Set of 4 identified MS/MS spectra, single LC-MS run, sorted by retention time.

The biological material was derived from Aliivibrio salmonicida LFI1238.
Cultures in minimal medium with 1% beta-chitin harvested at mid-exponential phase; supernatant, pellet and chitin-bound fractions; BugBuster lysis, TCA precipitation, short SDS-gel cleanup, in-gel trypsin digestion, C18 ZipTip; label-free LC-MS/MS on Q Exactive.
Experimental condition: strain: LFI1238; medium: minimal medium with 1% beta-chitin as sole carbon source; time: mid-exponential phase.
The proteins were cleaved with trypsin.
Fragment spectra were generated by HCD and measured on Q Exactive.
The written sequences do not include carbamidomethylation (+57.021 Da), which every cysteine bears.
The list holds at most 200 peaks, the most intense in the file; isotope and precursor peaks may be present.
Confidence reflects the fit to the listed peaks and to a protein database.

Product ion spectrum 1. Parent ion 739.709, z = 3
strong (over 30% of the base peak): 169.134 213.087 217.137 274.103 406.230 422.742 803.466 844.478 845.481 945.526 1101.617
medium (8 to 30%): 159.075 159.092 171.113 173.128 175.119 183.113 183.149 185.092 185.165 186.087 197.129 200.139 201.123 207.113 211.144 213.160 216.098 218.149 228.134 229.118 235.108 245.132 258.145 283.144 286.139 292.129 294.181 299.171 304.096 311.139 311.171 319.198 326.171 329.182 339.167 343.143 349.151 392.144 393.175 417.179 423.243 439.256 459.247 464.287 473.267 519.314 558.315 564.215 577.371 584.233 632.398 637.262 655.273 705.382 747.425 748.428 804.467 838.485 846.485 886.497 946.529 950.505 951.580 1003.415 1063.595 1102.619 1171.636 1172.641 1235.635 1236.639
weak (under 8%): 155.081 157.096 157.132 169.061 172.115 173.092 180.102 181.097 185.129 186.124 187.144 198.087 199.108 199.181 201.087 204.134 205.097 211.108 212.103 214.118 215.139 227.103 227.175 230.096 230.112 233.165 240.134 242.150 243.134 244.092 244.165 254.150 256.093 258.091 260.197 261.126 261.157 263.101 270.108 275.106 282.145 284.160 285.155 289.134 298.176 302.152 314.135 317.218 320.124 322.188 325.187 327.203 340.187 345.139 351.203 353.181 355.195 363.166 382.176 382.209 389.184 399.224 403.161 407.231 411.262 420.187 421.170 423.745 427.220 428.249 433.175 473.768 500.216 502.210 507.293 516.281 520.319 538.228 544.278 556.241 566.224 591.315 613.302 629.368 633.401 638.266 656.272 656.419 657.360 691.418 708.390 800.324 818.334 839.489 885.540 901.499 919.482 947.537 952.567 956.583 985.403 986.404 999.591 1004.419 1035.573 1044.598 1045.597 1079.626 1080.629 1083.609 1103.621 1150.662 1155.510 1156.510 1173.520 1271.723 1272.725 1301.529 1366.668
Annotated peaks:
218.149  y2
319.198  y3
406.230  y4
519.314  y5
632.398  y6
747.425  y7
844.478  y8
422.742  y8 2+
945.526  y9
473.267  y9 2+
1044.598  y10
1101.617  y11
1271.723  y13
159.075  b2
274.103  b3
421.170  b4
584.233  b5
655.273  b6
818.334  b7
1003.415  b9
1173.520  b11
200.139  y2-H2O
201.123  y2-NH3
1083.609  y11-H2O
256.093  b3-H2O
403.161  b4-H2O
566.224  b5-H2O
637.262  b6-H2O
800.324  b7-H2O
985.403  b9-H2O
1155.510  b11-H2O
393.175  a4
556.241  a5
228.134  internal GLG
240.134  internal GVT-H2O
258.145  internal GVT
298.176  internal VTP
299.171  internal QGL
314.135  internal TPD
320.124  internal GDF
326.171  internal PDI
327.203  internal GLGV
349.151  internal YQG
355.195  internal GVTP
363.166  internal AYQ
382.176  internal FYA
420.187  internal AYQG
427.220  internal TPDI
439.256  internal PDIL
275.106  b3 iso1
407.231  y4 iso1
423.243  y8 2+ iso1
423.745  y8 2+ iso2
473.768  y9 2+ iso1
520.319  y5 iso1
633.401  y6 iso1
638.266  b6-H2O iso1
656.272  b6 iso1
748.428  y7 iso1
845.481  y8 iso1
846.485  y8 iso2
946.529  y9 iso1
947.537  y9 iso2
986.404  b9-H2O iso1
1004.419  b9 iso1
1045.597  y10 iso1
1102.619  y11 iso1
1103.621  y11 iso2
1156.510  b11-H2O iso1
1272.725  y13 iso1
Putative IDs:
1) TGDFYAYQGLGVTPDILSTAK (99%)
Mods: none
Calculated mass: 2216.1001 Da
Share of listed intensity explained: 44%
Apparently also in the isolation window: IMGDLM[+15.9949]PELGFLK (2+, m/z 740.38): b2 245.132, y2 260.197, b3 302.152, b4 417.179, y4 464.287, y5 577.371, y7 803.466, y8 950.505, y11 1235.635, y12 1366.668

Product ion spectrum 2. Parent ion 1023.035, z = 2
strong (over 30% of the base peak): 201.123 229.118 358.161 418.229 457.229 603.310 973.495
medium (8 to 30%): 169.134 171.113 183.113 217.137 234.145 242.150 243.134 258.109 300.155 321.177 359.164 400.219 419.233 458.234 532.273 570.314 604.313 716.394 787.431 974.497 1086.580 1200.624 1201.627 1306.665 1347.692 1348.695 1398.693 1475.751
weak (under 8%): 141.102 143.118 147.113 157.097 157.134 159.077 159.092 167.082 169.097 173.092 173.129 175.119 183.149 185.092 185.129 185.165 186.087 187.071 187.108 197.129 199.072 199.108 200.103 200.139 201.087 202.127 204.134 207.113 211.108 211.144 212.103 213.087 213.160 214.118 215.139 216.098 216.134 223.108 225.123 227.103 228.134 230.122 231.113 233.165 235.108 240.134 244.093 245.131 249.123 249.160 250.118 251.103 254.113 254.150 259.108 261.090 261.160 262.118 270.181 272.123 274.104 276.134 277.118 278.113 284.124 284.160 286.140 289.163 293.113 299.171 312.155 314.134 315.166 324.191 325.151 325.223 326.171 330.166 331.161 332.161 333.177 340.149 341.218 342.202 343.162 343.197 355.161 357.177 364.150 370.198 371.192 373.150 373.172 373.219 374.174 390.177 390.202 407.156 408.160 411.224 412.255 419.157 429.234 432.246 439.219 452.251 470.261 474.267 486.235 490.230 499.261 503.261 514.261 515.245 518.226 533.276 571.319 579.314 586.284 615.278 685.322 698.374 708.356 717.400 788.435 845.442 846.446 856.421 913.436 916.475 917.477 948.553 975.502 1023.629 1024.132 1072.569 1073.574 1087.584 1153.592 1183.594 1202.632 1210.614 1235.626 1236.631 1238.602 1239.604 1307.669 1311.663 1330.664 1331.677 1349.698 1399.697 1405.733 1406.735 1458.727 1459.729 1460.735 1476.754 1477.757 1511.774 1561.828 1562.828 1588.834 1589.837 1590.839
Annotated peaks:
147.113  y1
234.145  y2
321.177  y3
418.229  y4
532.273  y5
603.310  y6
716.394  y7
787.431  y8
916.475  y9
973.495  y10
1086.580  y11
1200.624  y12
1347.692  y13
1475.751  y14
1588.834  y15
229.118  b2
358.161  b3
457.229  b4
570.314  b5
698.374  b6
845.442  b7
1072.569  b9
216.134  y2-H2O
400.219  y4-H2O
514.261  y5-H2O
515.245  y5-NH3
586.284  y6-NH3
1183.594  y12-NH3
1330.664  y13-NH3
1458.727  y14-NH3
211.108  b2-H2O
340.149  b3-H2O
439.219  b4-H2O
1311.663  b12-H2O
201.123  a2
330.166  a3
429.234  a4
143.118  internal LG-CO
157.097  internal PS-CO
157.134  internal AI-CO
167.082  internal PS-H2O
171.113  internal LG
173.092  internal EA-CO
185.092  internal PS
185.129  internal AI
185.165  internal VL-CO
186.087  internal AN
200.139  internal NL-CO
201.087  internal EA
212.103  internal NP
213.160  internal VL
215.139  internal IE-CO
225.123  internal IE-H2O
228.134  internal NL
242.150  internal LQ
243.134  internal IE
254.113  internal PSS-H2O
258.109  internal GEA
262.118  internal FN
272.123  internal PSS
276.134  internal QF
299.171  internal IAN
300.155  internal LGE
324.191  internal IEV-H2O
341.218  internal VLQ
342.202  internal IEV
371.192  internal LGEA
390.177  internal QFN
470.261  internal EVLQ
503.261  internal LQFN
202.127  a2 iso1
230.122  b2 iso1
359.164  b3 iso1
419.233  y4 iso1
458.234  b4 iso1
533.276  y5 iso1
571.319  b5 iso1
604.313  y6 iso1
717.400  y7 iso1
788.435  y8 iso1
917.477  y9 iso1
974.497  y10 iso1
975.502  y10 iso2
1073.574  b9 iso1
1087.584  y11 iso1
1201.627  y12 iso1
1202.632  y12 iso2
1331.677  y13-NH3 iso1
1348.695  y13 iso1
1349.698  y13 iso2
1459.729  y14-NH3 iso1
1460.735  y14-NH3 iso2
1476.754  y14 iso1
1477.757  y14 iso2
1589.837  y15 iso1
1590.839  y15 iso2
Putative IDs:
1) DIEVLQFNLGEAIANPSSK (99%)
Mods: none
Calculated mass: 2044.0477 Da
Share of listed intensity explained: 69%
Apparently also in the isolation window: ADVSYISTGGGAFLEFVEGK (2+, m/z 1024.00): b2 187.071, y2 204.134, b3 286.140, y3 333.177, b4 373.172, y4 432.246, y5 579.314, y6 708.356, y11 1153.592, y12 1210.614, y14 1398.693, y15 1511.774

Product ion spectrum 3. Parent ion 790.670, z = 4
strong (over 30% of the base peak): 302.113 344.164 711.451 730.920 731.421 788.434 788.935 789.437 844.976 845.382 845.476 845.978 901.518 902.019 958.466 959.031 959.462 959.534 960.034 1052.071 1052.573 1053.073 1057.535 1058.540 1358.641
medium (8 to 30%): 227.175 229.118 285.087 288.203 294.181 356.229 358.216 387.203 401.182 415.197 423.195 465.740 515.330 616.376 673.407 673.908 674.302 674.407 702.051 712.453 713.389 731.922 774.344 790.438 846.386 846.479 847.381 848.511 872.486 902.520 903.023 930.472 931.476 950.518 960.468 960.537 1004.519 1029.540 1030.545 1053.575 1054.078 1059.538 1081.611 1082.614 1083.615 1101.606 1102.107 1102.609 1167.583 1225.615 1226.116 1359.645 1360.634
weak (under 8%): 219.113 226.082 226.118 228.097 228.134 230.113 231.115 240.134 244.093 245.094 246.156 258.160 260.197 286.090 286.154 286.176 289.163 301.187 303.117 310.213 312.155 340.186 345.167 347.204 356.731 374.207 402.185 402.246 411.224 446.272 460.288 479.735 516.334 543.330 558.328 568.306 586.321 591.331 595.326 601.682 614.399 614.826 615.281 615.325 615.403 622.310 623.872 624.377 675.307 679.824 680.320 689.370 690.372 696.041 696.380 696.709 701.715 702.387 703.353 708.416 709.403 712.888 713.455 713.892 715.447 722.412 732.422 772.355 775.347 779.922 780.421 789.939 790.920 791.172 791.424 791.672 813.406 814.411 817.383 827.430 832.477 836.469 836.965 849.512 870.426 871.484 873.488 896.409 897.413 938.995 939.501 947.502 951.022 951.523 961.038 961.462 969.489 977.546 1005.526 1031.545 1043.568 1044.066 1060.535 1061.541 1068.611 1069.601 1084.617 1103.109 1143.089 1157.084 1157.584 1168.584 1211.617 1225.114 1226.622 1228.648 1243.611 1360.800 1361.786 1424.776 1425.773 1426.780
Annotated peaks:
289.163  y2
402.246  y3
515.330  y4
614.399  y5
711.451  y6
356.229  y6 2+
848.511  y7
977.546  y8
623.872  y10 2+
673.407  y11 2+
730.920  y12 2+
788.434  y13 2+
844.976  y14 2+
901.518  y15 2+
959.031  y16 2+
1052.071  y17 2+
701.715  y17 3+
1101.606  y18 2+
774.344  b6
845.382  b7
423.195  b7 2+
958.466  b8
479.735  b8 2+
1057.535  b9
1243.611  b10
622.310  b10 2+
1358.641  b11
679.824  b11 2+
1225.114  b20 2+
558.328  y9-H2O 2+
722.412  y12-NH3 2+
779.922  y13-NH3 2+
836.469  y14-NH3 2+
950.518  y16-NH3 2+
817.383  a7
930.472  a8
1029.540  a9
227.175  internal IL
228.134  internal LN
229.118  internal VE
258.160  internal VW-CO
286.154  internal VW
302.113  internal WD
310.213  internal PVL
401.182  internal VWD
415.197  internal ERE
303.117  internal WD iso1
356.731  y6 2+ iso1
402.185  internal VWD iso1
516.334  y4 iso1
624.377  y10 2+ iso1
673.908  y11 2+ iso1
674.407  y11 2+ iso2
680.320  b11 2+ iso1
702.051  y17 3+ iso1
702.387  y17 3+ iso2
712.453  y6 iso1
713.455  y6 iso2
731.421  y12 2+ iso1
731.922  y12 2+ iso2
732.422  y12 2+ iso3
775.347  b6 iso1
780.421  y13-NH3 2+ iso1
788.935  y13 2+ iso1
789.437  y13 2+ iso2
789.939  y13 2+ iso3
836.965  y14-NH3 2+ iso1
845.476  y14 2+ iso1
845.978  y14 2+ iso2
846.386  b7 iso1
846.479  y14 2+ iso3
849.512  y7 iso1
902.019  y15 2+ iso1
902.520  y15 2+ iso2
903.023  y15 2+ iso3
931.476  a8 iso1
951.022  y16-NH3 2+ iso1
951.523  y16-NH3 2+ iso2
959.462  b8 iso1
959.534  y16 2+ iso1
960.034  y16 2+ iso2
960.468  b8 iso2
960.537  y16 2+ iso3
1030.545  a9 iso1
1031.545  a9 iso2
1052.573  y17 2+ iso1
1053.073  y17 2+ iso2
1053.575  y17 2+ iso3
1058.540  b9 iso1
1059.538  b9 iso2
1060.535  b9 iso3
1102.107  y18 2+ iso1
1102.609  y18 2+ iso2
1103.109  y18 2+ iso3
1225.615  b20 2+ iso1
1226.116  b20 2+ iso2
1226.622  b20 2+ iso3
1359.645  b11 iso1
Putative IDs:
1) MVEREEAIVWDILDDVIREHPVLLNR (99%)
Mods: none
Calculated mass: 3158.6547 Da
Share of listed intensity explained: 75%

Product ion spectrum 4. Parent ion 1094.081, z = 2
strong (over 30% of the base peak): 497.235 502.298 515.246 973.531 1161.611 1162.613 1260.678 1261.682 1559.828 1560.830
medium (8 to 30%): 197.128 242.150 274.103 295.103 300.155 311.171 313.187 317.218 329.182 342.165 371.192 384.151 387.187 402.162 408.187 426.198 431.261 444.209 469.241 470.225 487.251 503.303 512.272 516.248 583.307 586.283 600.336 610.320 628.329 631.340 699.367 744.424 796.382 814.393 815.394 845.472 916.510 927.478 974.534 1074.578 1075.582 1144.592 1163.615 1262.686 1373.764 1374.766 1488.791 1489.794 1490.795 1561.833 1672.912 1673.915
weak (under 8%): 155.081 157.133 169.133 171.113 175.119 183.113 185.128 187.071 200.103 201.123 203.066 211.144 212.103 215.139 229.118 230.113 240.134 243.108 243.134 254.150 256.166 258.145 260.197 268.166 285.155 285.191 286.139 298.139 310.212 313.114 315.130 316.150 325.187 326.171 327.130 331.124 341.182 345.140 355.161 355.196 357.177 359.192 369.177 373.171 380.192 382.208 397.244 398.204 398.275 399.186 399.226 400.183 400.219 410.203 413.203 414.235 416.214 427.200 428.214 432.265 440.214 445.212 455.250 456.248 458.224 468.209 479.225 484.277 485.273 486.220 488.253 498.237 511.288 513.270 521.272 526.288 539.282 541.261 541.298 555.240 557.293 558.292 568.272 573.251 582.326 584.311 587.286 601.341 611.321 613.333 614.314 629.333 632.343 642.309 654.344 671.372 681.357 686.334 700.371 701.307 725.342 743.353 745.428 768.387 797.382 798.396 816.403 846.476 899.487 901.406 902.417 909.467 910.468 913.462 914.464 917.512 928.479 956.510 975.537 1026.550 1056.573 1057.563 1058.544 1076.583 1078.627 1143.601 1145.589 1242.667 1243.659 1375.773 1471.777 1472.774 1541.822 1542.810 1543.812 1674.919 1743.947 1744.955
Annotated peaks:
260.197  y2
317.218  y3
431.261  y4
502.298  y5
631.340  y6
744.424  y7
845.472  y8
916.510  y9
973.531  y10
1074.578  y11
1161.611  y12
1260.678  y13
1373.764  y14
1488.791  y15
1559.828  y16
1672.912  y17
1743.947  y18
242.150  b3
329.182  b4
444.209  b5
515.246  b6
628.329  b7
699.367  b8
814.393  b9
927.478  b10
1026.550  b11
414.235  y4-NH3
485.273  y5-NH3
613.333  y6-H2O
614.314  y6-NH3
899.487  y9-NH3
956.510  y10-NH3
1056.573  y11-H2O
1143.601  y12-H2O
1144.592  y12-NH3
1242.667  y13-H2O
1243.659  y13-NH3
1541.822  y16-H2O
1542.810  y16-NH3
311.171  b4-H2O
426.198  b5-H2O
497.235  b6-H2O
610.320  b7-H2O
681.357  b8-H2O
796.382  b9-H2O
909.467  b10-H2O
416.214  a5
487.251  a6
600.336  a7
671.372  a8
157.133  internal AI-CO
171.113  internal GL
183.113  internal LS-H2O
185.128  internal AI
187.071  internal DA
197.128  internal TL-H2O
201.123  internal LS
203.066  internal SD
212.103  internal TGA-H2O
215.139  internal TL
229.118  internal DL
230.113  internal TGA
240.134  internal GLS-H2O
243.108  internal ANG
243.134  internal LE
256.166  internal AIA
258.145  internal GLS
274.103  internal SDA
285.155  internal NGL
298.139  internal LSD-H2O
300.155  internal DAI
315.130  internal EAN
316.150  internal LSD
371.192  internal DAIA
373.171  internal GLSD
387.187  internal LSDA
399.226  internal ADLV
428.214  internal LEAN
427.200  b5-H2O iso1
432.265  y4 iso1
445.212  b5 iso1
488.253  a6 iso1
498.237  b6-H2O iso1
503.303  y5 iso1
516.248  b6 iso1
601.341  a7 iso1
611.321  b7-H2O iso1
629.333  b7 iso1
632.343  y6 iso1
700.371  b8 iso1
745.428  y7 iso1
797.382  b9-H2O iso1
815.394  b9 iso1
816.403  b9 iso2
846.476  y8 iso1
910.468  b10-H2O iso1
917.512  y9 iso1
928.479  b10 iso1
974.534  y10 iso1
975.537  y10 iso2
1075.582  y11 iso1
1076.583  y11 iso2
1145.589  y12-NH3 iso1
1162.613  y12 iso1
1163.615  y12 iso2
1261.682  y13 iso1
1262.686  y13 iso2
1374.766  y14 iso1
1375.773  y14 iso2
1489.794  y15 iso1
1490.795  y15 iso2
1543.812  y16-NH3 iso1
1560.830  y16 iso1
1561.833  y16 iso2
1673.915  y17 iso1
1674.919  y17 iso2
1744.955  y18 iso1
Putative IDs:
1) AGLSDAIADLVSTGATLEANGLK (99%)
Mods: none
Calculated mass: 2186.1430 Da
Share of listed intensity explained: 77%